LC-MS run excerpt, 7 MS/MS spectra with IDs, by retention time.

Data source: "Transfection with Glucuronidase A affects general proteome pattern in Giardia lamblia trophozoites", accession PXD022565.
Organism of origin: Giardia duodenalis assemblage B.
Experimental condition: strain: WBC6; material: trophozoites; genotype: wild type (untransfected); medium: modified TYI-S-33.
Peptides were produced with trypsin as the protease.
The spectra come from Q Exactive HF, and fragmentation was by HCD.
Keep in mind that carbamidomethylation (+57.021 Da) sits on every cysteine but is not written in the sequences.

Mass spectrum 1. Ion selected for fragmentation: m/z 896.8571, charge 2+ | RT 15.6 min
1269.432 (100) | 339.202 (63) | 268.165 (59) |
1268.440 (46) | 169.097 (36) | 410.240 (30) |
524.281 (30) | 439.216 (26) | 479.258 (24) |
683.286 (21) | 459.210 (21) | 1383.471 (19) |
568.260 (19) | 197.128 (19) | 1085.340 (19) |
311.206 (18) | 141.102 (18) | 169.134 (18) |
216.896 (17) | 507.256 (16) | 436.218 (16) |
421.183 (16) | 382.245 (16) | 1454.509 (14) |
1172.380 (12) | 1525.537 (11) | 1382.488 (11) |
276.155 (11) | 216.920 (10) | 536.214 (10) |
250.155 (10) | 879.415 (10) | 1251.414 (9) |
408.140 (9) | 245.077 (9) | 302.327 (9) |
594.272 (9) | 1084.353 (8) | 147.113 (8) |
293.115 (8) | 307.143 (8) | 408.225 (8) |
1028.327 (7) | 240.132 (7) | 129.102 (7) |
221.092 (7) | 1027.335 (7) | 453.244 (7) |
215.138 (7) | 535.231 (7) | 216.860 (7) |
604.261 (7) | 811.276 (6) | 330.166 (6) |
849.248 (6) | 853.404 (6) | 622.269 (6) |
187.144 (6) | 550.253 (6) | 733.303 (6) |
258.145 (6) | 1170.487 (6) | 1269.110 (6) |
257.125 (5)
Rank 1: APVAANPSGGCCDN[Deamidated]GGCK (98%)
Annotation:
1269.432 (100) (y12) | 339.202 (63) (b4) | 268.165 (59) (b3) |
1268.440 (46) (none) | 169.097 (36) (b2) | 410.240 (30) (b5) |
524.281 (30) (b6) | 439.216 (26) (none) | 479.258 (24) (none) |
683.286 (21) (none) | 459.210 (21) (none) | 1383.471 (19) (y13) |
568.260 (19) (none) | 197.128 (19) (PV internal) | 1085.340 (19) (y10) |
311.206 (18) (a4) | 141.102 (18) (a2) | 169.134 (18) (PV-28 internal) |
216.896 (17) (none) | 507.256 (16) (b6-17) | 436.218 (16) (none) |
421.183 (16) (y4) | 382.245 (16) (a5) | 1454.509 (14) (y14) |
1172.380 (12) (y11) | 1525.537 (11) (y15) | 1382.488 (11) (none) |
276.155 (11) (none) | 216.920 (10) (none) | 536.214 (10) (y5) |
250.155 (10) (b3-18) | 879.415 (10) (none) | 1251.414 (9) (y12-18) |
408.140 (9) (none) | 245.077 (9) (none) | 302.327 (9) (none) |
594.272 (9) (none) | 1084.353 (8) (none) | 147.113 (8) (y1) |
293.115 (8) (none) | 307.143 (8) (y2) | 408.225 (8) (none) |
1028.327 (7) (y9) | 240.132 (7) (none) | 129.102 (7) (y1-18) |
221.092 (7) (none) | 1027.335 (7) (none) | 453.244 (7) (PVAAN internal) |
215.138 (7) (none) | 535.231 (7) (none) | 216.860 (7) (none) |
604.261 (7) (none) | 811.276 (6) (y7) | 330.166 (6) (none) |
849.248 (6) (none) | 853.404 (6) (none) | 622.269 (6) (none) |
187.144 (6) (none) | 550.253 (6) (none) | 733.303 (6) (none) |
258.145 (6) (none) | 1170.487 (6) (none) | 1269.110 (6) (none) |
257.125 (5) (AAN internal)

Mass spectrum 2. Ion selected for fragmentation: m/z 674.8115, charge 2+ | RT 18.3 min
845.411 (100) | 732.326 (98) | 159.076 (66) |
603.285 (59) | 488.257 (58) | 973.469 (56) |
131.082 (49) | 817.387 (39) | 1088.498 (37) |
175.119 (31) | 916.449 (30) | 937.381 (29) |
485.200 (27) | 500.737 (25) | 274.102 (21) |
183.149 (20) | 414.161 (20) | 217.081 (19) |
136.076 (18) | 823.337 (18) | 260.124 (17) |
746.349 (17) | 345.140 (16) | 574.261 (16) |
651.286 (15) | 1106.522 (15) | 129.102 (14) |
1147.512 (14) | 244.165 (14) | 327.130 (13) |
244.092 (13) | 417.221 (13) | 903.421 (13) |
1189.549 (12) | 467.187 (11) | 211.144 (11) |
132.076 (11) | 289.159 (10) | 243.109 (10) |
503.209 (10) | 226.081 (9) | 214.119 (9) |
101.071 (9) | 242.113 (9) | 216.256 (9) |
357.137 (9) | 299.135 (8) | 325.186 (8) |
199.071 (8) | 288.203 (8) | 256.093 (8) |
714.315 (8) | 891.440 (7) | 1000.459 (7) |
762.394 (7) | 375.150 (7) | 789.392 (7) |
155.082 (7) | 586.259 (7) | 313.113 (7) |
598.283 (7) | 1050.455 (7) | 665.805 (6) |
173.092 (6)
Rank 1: SATDGALEDAQNR with an M+1 precursor (99%)
Annotation:
845.411 (100) (y7) | 732.326 (98) (y6) | 159.076 (66) (b2) |
603.285 (59) (y5) | 488.257 (58) (y4) | 973.469 (56) (y9) |
131.082 (49) (a2) | 817.387 (39) (none) | 1088.498 (37) (y10) |
175.119 (31) (y1) | 916.449 (30) (y8) | 937.381 (29) (none) |
485.200 (27) (b6-18) | 500.737 (25) (none) | 274.102 (21) (TDG internal) |
183.149 (20) (none) | 414.161 (20) (b5-18) | 217.081 (19) (TD internal) |
136.076 (18) (none) | 823.337 (18) (none) | 260.124 (17) (b3) |
746.349 (17) (none) | 345.140 (16) (ATDG internal) | 574.261 (16) (none) |
651.286 (15) (none) | 1106.522 (15) (none) | 129.102 (14) (none) |
1147.512 (14) (none) | 244.165 (14) (none) | 327.130 (13) (none) |
244.092 (13) (DGA internal) | 417.221 (13) (y3) | 903.421 (13) (none) |
1189.549 (12) (y11) | 467.187 (11) (none) | 211.144 (11) (none) |
132.076 (11) (none) | 289.159 (10) (y2) | 243.109 (10) (QN internal) |
503.209 (10) (b6) | 226.081 (9) (none) | 214.119 (9) (none) |
101.071 (9) (immonium Q) | 242.113 (9) (b3-18) | 216.256 (9) (none) |
357.137 (9) (b4-18) | 299.135 (8) (none) | 325.186 (8) (none) |
199.071 (8) (TD-18 internal) | 288.203 (8) (none) | 256.093 (8) (TDG-18 internal) |
714.315 (8) (y6-18) | 891.440 (7) (none) | 1000.459 (7) (none) |
762.394 (7) (none) | 375.150 (7) (b4) | 789.392 (7) (none) |
155.082 (7) (AT-18 internal) | 586.259 (7) (y5-17) | 313.113 (7) (none) |
598.283 (7) (b7-18) | 1050.455 (7) (none) | 665.805 (6) (none) |
173.092 (6) (AT internal)

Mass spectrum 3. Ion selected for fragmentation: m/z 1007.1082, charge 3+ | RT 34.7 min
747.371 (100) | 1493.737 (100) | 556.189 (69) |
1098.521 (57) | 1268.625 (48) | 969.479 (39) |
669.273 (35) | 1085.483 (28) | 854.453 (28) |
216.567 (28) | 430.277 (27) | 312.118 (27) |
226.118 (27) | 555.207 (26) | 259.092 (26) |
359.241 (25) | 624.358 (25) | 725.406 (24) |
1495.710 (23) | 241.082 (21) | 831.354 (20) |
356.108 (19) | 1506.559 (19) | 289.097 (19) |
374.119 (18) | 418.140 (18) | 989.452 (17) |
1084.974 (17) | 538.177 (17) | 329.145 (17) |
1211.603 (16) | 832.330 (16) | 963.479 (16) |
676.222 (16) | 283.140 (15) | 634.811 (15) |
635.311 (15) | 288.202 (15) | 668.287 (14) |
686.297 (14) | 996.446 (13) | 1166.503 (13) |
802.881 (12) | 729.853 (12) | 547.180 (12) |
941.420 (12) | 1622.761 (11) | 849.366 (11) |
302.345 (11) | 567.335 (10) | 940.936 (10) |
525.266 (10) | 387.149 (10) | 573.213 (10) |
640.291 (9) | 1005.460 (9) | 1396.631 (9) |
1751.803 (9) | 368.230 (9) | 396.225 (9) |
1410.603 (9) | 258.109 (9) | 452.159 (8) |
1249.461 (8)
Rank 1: QAEEDLYCQEEEPQGLEDETGHAALR with an M+2 precursor (95%)
Annotation:
747.371 (100) (y14^2) | 1493.737 (100) (y14) | 556.189 (69) (b5-17) |
1098.521 (57) (y10) | 1268.625 (48) (y12) | 969.479 (39) (y9) |
669.273 (35) (b6-17) | 1085.483 (28) (y19^2 13C) | 854.453 (28) (y8) |
216.567 (28) (none) | 430.277 (27) (y4) | 312.118 (27) (b3-17) |
226.118 (27) (PQ internal) | 555.207 (26) (b5-18) | 259.092 (26) (EE internal) |
359.241 (25) (y3) | 624.358 (25) (y6) | 725.406 (24) (y7) |
1495.710 (23) (none) | 241.082 (21) (EE-18 internal) | 831.354 (20) (b7-18) |
356.108 (19) (EED-18 internal) | 1506.559 (19) (b12-18) | 289.097 (19) (CQ internal) |
374.119 (18) (EED internal) | 418.140 (18) (CQE internal) | 989.452 (17) (none) |
1084.974 (17) (y19^2) | 538.177 (17) (none) | 329.145 (17) (b3) |
1211.603 (16) (y11) | 832.330 (16) (b7-17) | 963.479 (16) (none) |
676.222 (16) (none) | 283.140 (15) (PQG internal) | 634.811 (15) (y12^2) |
635.311 (15) (y12^2 13C) | 288.202 (15) (y2) | 668.287 (14) (b6-18) |
686.297 (14) (b6) | 996.446 (13) (y18-17^2) | 1166.503 (13) (y20^2) |
802.881 (12) (y15-18^2) | 729.853 (12) (none) | 547.180 (12) (CQEE internal) |
941.420 (12) (none) | 1622.761 (11) (y15) | 849.366 (11) (b7) |
302.345 (11) (none) | 567.335 (10) (y5) | 940.936 (10) (y17^2) |
525.266 (10) (PQGLE internal) | 387.149 (10) (QEE internal) | 573.213 (10) (b5) |
640.291 (9) (PQGLED internal) | 1005.460 (9) (none) | 1396.631 (9) (none) |
1751.803 (9) (y16) | 368.230 (9) (none) | 396.225 (9) (PQGL internal) |
1410.603 (9) (none) | 258.109 (9) (QE internal) | 452.159 (8) (YCQ internal) |
1249.461 (8) (b10-17)

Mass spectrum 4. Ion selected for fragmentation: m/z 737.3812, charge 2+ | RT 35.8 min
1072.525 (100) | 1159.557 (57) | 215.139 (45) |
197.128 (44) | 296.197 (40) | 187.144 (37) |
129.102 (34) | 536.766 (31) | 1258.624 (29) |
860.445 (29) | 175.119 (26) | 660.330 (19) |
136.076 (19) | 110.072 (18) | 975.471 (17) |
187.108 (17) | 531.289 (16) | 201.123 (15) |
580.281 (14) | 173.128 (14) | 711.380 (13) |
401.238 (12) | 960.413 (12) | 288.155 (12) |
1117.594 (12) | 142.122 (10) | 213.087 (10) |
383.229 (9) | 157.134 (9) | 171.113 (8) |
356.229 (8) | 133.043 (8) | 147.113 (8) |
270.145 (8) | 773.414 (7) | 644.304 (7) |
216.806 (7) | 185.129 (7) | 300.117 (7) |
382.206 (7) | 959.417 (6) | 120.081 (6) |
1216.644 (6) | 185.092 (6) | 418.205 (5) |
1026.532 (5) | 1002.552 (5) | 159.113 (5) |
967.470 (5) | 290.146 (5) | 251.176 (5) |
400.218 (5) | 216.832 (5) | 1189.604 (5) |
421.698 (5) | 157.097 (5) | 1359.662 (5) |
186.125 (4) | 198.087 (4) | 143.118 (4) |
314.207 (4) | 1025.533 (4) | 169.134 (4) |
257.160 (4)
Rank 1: ITVSPDSLELQDR with an M+1 precursor (99%)
Annotation:
1072.525 (100) (y9) | 1159.557 (57) (y10) | 215.139 (45) (b2) |
197.128 (44) (b2-18) | 296.197 (40) (b3-18) | 187.144 (37) (a2) |
129.102 (34) (none) | 536.766 (31) (y9^2) | 1258.624 (29) (y11) |
860.445 (29) (y7) | 175.119 (26) (y1) | 660.330 (19) (y5) |
136.076 (19) (none) | 110.072 (18) (none) | 975.471 (17) (y8) |
187.108 (17) (VS internal) | 531.289 (16) (y4) | 201.123 (15) (TV internal) |
580.281 (14) (y10^2) | 173.128 (14) (TV-28 internal) | 711.380 (13) (none) |
401.238 (12) (b4) | 960.413 (12) (none) | 288.155 (12) (TVS internal) |
1117.594 (12) (none) | 142.122 (10) (none) | 213.087 (10) (PD internal) |
383.229 (9) (b4-18) | 157.134 (9) (none) | 171.113 (8) (none) |
356.229 (8) (none) | 133.043 (8) (none) | 147.113 (8) (none) |
270.145 (8) (TVS-18 internal) | 773.414 (7) (y6) | 644.304 (7) (none) |
216.806 (7) (none) | 185.129 (7) (none) | 300.117 (7) (SPD internal) |
382.206 (7) (none) | 959.417 (6) (none) | 120.081 (6) (none) |
1216.644 (6) (none) | 185.092 (6) (SP internal) | 418.205 (5) (y3) |
1026.532 (5) (none) | 1002.552 (5) (none) | 159.113 (5) (VS-28 internal) |
967.470 (5) (none) | 290.146 (5) (y2) | 251.176 (5) (none) |
400.218 (5) (none) | 216.832 (5) (none) | 1189.604 (5) (none) |
421.698 (5) (none) | 157.097 (5) (SP-28 internal) | 1359.662 (5) (y12) |
186.125 (4) (none) | 198.087 (4) (none) | 143.118 (4) (none) |
314.207 (4) (b3) | 1025.533 (4) (none) | 169.134 (4) (none) |
257.160 (4) (none)

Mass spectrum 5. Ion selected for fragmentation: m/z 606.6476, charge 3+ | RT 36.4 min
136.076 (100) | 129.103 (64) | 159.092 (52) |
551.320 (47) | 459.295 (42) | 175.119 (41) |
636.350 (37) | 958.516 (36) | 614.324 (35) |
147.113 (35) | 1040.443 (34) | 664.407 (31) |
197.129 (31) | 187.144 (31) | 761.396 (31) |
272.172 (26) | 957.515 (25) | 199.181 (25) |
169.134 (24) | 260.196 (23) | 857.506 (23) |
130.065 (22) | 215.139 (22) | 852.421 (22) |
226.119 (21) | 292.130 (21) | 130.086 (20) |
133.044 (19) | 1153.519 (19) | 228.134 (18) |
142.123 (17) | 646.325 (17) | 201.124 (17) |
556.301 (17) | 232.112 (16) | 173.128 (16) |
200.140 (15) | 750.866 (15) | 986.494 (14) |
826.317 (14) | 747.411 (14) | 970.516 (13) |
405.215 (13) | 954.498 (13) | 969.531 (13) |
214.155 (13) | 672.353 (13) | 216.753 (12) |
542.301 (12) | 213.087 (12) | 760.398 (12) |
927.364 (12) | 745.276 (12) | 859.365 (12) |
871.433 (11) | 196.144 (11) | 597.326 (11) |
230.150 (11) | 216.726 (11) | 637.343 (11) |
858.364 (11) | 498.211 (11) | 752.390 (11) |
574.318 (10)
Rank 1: ITCVHEANDLIYQIK with an M+1 precursor (99%)
Annotation:
136.076 (100) (immonium Y) | 129.103 (64) (y1-18) | 159.092 (52) (none) |
551.320 (47) (y4) | 459.295 (42) (none) | 175.119 (41) (none) |
636.350 (37) (none) | 958.516 (36) (none) | 614.324 (35) (none) |
147.113 (35) (y1) | 1040.443 (34) (b9) | 664.407 (31) (y5) |
197.129 (31) (b2-18) | 187.144 (31) (a2) | 761.396 (31) (none) |
272.172 (26) (none) | 957.515 (25) (none) | 199.181 (25) (none) |
169.134 (24) (none) | 260.196 (23) (y2) | 857.506 (23) (none) |
130.065 (22) (none) | 215.139 (22) (b2) | 852.421 (22) (y14^2) |
226.119 (21) (none) | 292.130 (21) (none) | 130.086 (20) (y1-17) |
133.044 (19) (immonium C(cam)) | 1153.519 (19) (b10) | 228.134 (18) (none) |
142.123 (17) (none) | 646.325 (17) (none) | 201.124 (17) (none) |
556.301 (17) (none) | 232.112 (16) (none) | 173.128 (16) (none) |
200.140 (15) (none) | 750.866 (15) (none) | 986.494 (14) (none) |
826.317 (14) (none) | 747.411 (14) (none) | 970.516 (13) (none) |
405.215 (13) (IYQ internal) | 954.498 (13) (none) | 969.531 (13) (none) |
214.155 (13) (none) | 672.353 (13) (y11^2) | 216.753 (12) (none) |
542.301 (12) (none) | 213.087 (12) (none) | 760.398 (12) (none) |
927.364 (12) (none) | 745.276 (12) (none) | 859.365 (12) (none) |
871.433 (11) (none) | 196.144 (11) (none) | 597.326 (11) (none) |
230.150 (11) (none) | 216.726 (11) (none) | 637.343 (11) (none) |
858.364 (11) (none) | 498.211 (11) (TCVH internal) | 752.390 (11) (none) |
574.318 (10) (none)

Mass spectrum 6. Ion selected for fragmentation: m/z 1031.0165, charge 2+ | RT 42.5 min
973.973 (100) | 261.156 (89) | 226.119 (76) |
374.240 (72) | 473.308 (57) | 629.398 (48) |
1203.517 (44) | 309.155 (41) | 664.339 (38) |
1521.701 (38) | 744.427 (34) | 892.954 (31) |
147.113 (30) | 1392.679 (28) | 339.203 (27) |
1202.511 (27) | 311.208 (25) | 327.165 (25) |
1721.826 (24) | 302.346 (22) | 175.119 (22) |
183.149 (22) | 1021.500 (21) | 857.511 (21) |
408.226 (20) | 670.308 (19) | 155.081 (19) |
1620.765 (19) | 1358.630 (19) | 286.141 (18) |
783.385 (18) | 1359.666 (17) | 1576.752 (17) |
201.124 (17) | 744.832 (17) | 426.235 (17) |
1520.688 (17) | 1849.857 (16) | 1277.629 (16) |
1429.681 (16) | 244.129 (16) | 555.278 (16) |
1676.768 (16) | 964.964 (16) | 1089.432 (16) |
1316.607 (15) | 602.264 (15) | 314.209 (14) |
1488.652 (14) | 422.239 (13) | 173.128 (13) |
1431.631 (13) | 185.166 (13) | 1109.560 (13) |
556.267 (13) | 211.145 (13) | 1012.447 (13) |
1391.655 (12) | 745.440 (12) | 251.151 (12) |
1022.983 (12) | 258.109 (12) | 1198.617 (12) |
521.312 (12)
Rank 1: IPGATVEDCCVIDGVVLNK with an M+2 precursor (99%)
Annotation:
973.973 (100) (none) | 261.156 (89) (y2) | 226.119 (76) (PGA internal) |
374.240 (72) (y3) | 473.308 (57) (y4) | 629.398 (48) (y6) |
1203.517 (44) (b11 13C) | 309.155 (41) (none) | 664.339 (38) (none) |
1521.701 (38) (none) | 744.427 (34) (y7) | 892.954 (31) (none) |
147.113 (30) (y1) | 1392.679 (28) (none) | 339.203 (27) (b4) |
1202.511 (27) (b11) | 311.208 (25) (a4) | 327.165 (25) (PGAT internal) |
1721.826 (24) (none) | 302.346 (22) (none) | 175.119 (22) (none) |
183.149 (22) (a2) | 1021.500 (21) (precursor-17^2) | 857.511 (21) (y8) |
408.226 (20) (none) | 670.308 (19) (none) | 155.081 (19) (none) |
1620.765 (19) (none) | 1358.630 (19) (none) | 286.141 (18) (IDG internal) |
783.385 (18) (b8) | 1359.666 (17) (none) | 1576.752 (17) (none) |
201.124 (17) (none) | 744.832 (17) (none) | 426.235 (17) (PGATV internal) |
1520.688 (17) (none) | 1849.857 (16) (none) | 1277.629 (16) (none) |
1429.681 (16) (none) | 244.129 (16) (y2-17) | 555.278 (16) (PGATVE internal) |
1676.768 (16) (none) | 964.964 (16) (y18-17^2) | 1089.432 (16) (none) |
1316.607 (15) (none) | 602.264 (15) (none) | 314.209 (14) (none) |
1488.652 (14) (none) | 422.239 (13) (b5-18) | 173.128 (13) (none) |
1431.631 (13) (none) | 185.166 (13) (none) | 1109.560 (13) (none) |
556.267 (13) (none) | 211.145 (13) (b2) | 1012.447 (13) (none) |
1391.655 (12) (y12) | 745.440 (12) (none) | 251.151 (12) (none) |
1022.983 (12) (none) | 258.109 (12) (none) | 1198.617 (12) (none) |
521.312 (12) (b6-18)

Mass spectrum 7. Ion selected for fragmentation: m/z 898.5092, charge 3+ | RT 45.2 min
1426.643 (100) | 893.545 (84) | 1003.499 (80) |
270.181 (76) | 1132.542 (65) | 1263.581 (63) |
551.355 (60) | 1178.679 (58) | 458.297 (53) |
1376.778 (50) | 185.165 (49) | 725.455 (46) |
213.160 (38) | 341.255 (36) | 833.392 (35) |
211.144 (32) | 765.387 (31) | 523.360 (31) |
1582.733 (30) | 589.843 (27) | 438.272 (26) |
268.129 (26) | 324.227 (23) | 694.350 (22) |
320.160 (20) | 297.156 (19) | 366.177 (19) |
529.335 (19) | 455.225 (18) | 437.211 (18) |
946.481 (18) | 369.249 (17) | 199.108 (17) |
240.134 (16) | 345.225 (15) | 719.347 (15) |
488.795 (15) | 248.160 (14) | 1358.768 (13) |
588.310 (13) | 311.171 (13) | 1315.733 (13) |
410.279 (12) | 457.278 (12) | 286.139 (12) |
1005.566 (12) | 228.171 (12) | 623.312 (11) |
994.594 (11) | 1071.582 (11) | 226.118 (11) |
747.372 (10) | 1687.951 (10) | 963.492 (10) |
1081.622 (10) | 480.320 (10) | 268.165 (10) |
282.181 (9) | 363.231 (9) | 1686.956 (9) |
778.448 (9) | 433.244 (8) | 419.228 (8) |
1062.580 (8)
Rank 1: GVAPLIPGAASAPAAAPTPSTPAPVAPITK with an M+2 precursor (90%)
Annotation:
1426.643 (100) (none) | 893.545 (84) (y9) | 1003.499 (80) (none) |
270.181 (76) (none) | 1132.542 (65) (none) | 1263.581 (63) (none) |
551.355 (60) (b6) | 1178.679 (58) (y12) | 458.297 (53) (y4) |
1376.778 (50) (y14) | 185.165 (49) (none) | 725.455 (46) (y7) |
213.160 (38) (none) | 341.255 (36) (none) | 833.392 (35) (none) |
211.144 (32) (none) | 765.387 (31) (none) | 523.360 (31) (a6) |
1582.733 (30) (none) | 589.843 (27) (y12^2) | 438.272 (26) (b5) |
268.129 (26) (TPS-18 internal) | 324.227 (23) (PLI internal) | 694.350 (22) (none) |
320.160 (20) (none) | 297.156 (19) (PGAA internal) | 366.177 (19) (none) |
529.335 (19) (y5) | 455.225 (18) (PGAASA internal) | 437.211 (18) (none) |
946.481 (18) (none) | 369.249 (17) (none) | 199.108 (17) (none) |
240.134 (16) (APA internal) | 345.225 (15) (none) | 719.347 (15) (none) |
488.795 (15) (y10-18^2) | 248.160 (14) (y2) | 1358.768 (13) (y14-18) |
588.310 (13) (none) | 311.171 (13) (APAA internal) | 1315.733 (13) (b16) |
410.279 (12) (a5) | 457.278 (12) (none) | 286.139 (12) (TPS internal) |
1005.566 (12) (b12) | 228.171 (12) (none) | 623.312 (11) (none) |
994.594 (11) (y10) | 1071.582 (11) (none) | 226.118 (11) (PGA internal) |
747.372 (10) (none) | 1687.951 (10) (y18 13C) | 963.492 (10) (none) |
1081.622 (10) (y11) | 480.320 (10) (none) | 268.165 (10) (VAP internal) |
282.181 (9) (APL internal) | 363.231 (9) (y7^2) | 1686.956 (9) (y18) |
778.448 (9) (none) | 433.244 (8) (none) | 419.228 (8) (none) |
1062.580 (8) (y24-17^2)